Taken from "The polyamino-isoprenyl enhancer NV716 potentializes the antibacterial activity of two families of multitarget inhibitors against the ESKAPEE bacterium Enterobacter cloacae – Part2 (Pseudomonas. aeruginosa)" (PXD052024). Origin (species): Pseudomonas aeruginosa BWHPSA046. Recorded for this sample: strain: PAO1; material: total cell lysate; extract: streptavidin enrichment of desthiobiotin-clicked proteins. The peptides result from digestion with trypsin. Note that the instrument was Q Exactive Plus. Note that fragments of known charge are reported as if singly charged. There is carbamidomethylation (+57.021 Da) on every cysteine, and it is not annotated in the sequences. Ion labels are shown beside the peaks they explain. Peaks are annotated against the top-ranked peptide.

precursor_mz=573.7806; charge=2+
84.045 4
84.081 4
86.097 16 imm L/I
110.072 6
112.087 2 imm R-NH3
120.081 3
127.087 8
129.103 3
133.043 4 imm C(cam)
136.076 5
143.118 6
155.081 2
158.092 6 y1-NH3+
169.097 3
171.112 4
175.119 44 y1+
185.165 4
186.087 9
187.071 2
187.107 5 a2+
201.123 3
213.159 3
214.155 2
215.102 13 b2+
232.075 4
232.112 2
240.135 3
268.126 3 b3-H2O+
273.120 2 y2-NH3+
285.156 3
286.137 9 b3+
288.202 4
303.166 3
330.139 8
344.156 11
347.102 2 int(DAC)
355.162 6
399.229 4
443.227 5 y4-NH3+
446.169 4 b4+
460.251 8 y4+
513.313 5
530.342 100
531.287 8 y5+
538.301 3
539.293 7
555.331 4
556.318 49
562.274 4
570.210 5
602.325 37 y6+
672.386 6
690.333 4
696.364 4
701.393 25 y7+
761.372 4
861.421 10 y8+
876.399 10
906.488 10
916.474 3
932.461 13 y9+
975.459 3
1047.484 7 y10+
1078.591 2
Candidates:
#1 VDACVAAGIDR: 99%
Molecular formula: C46H79N15O17S
Backbone bonds with an ion: 8 of 10
Residues whose order the peaks leave open: G8-D10